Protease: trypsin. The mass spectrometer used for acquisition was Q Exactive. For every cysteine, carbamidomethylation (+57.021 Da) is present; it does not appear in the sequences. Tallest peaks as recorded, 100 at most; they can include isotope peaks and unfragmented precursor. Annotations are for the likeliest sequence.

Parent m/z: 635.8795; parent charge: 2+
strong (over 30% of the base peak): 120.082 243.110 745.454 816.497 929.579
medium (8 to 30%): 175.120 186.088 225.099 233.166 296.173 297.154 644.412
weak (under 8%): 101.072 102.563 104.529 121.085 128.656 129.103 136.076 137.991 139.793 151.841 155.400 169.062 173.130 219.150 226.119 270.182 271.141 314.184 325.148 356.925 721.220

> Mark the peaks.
[(175.120, "y1 +R"), (644.412, "y6"), (745.454, "y7 +T"), (816.497, "y8 +A"), (929.579, "y9 +I"), (186.088, "b2 +AN"), (243.110, "b3 +G"), (169.062, "b2-NH3"), (225.099, "b3-H2O"), (325.148, "b4-NH3"), (270.182, "int(GVI)"), (271.141, "int(NGV)")]

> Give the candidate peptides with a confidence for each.
ANGVIATGVLLSR (confidence 99%)

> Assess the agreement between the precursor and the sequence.
The error is +3.1 ppm, given a calculated m/z of 635.8775.

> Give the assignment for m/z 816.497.
m/z 816.497 is y8: the last 8 residues (ATGVLLSR), charge 1+.